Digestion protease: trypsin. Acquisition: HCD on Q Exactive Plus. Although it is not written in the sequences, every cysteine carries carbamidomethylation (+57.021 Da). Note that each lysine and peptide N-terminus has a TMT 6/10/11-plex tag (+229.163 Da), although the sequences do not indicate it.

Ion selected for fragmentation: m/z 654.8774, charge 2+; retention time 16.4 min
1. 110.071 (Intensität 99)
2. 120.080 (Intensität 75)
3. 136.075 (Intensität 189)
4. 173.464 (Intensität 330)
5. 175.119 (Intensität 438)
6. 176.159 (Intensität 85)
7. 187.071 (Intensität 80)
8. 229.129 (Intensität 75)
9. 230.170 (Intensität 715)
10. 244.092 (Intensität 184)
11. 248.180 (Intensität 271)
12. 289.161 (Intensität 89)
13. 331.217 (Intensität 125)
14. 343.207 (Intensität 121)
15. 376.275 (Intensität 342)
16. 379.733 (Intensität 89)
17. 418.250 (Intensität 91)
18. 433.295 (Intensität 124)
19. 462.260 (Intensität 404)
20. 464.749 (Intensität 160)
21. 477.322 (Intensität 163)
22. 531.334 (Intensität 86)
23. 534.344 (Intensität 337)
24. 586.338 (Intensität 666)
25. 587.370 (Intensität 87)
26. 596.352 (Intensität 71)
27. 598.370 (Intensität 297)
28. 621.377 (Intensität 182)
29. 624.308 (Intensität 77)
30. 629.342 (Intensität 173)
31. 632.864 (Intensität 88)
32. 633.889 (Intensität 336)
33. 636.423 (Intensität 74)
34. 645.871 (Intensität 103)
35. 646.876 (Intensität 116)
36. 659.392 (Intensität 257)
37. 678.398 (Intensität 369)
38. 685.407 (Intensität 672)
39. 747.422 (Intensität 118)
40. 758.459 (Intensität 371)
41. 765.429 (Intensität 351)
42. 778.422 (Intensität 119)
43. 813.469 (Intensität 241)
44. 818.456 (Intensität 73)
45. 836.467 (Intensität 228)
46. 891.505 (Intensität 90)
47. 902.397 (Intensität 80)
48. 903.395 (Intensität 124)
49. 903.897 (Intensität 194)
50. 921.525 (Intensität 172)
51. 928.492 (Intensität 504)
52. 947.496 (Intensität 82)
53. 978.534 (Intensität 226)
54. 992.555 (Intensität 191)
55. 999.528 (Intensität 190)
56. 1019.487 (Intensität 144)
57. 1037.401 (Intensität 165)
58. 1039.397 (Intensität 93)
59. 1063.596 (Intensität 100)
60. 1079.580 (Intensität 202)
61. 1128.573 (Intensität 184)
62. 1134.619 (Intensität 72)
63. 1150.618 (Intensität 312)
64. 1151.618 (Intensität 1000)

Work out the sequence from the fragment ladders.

The precursor ion at m/z 654.8774 carries charge 2+, so its neutral mass is 1307.740 Da.

Start at 19.018 (water plus a proton) and follow the y series from the C-terminus:
y1 175.119: +156.101 = R
y? 778.422: +603.303 = residues left unassigned
y? 891.505: +113.083 = L/I
y? 978.534: +87.029 = S
Whole peptide (MH+) minus the last y ion: 330.21 = T with the terminal +229.16

Starting from a proton (1.007), the b series reads from the N-terminus:
b1 331.217: +330.210 = T with the terminal +229.16
b2 418.250: +87.033 = S
b3 531.334: +113.084 = L/I
b4 659.392: +128.058 = Q
b5 758.459: +99.067 = V
b6 921.525: +163.066 = Y
b7 992.555: +71.030 = A
b8 1063.596: +71.041 = A
What is left from the last b ion to MH+ less water: 227.14 = a gap, perhaps A + R, or L/I + N, or Q + V

From b 1063.596, y 175.119 and the neutral mass: 71.04 = A

For the matched peptide, TSIQVYAAAR, the calculated mass is 1307.740 Da. Caveat: nothing in these steps tells L from I.

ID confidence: very high, 99%
Peak assignments: [(175.119, "y1"), (778.422, "y7"), (891.505, "y8"), (978.534, "y9"), (331.217, "b1"), (418.250, "b2"), (531.334, "b3"), (659.392, "b4"), (758.459, "b5"), (921.525, "b6"), (992.555, "b7"), (1063.596, "b8"), (229.129, "y2-NH3"), (645.871, "prec-H2O++"), (136.075, "imm Y"), (230.170, "tag ion")]
Likely co-fragmented peptide: LNEVQDAEASGSGTK (3+), giving y1 376.275, y2 477.322, y3 534.344, b3 586.338, y4 621.377, y5 678.398, b4 685.407, y6 765.429, b5 813.469, y7 836.467, b6 928.492, b7 999.528, b8 1128.573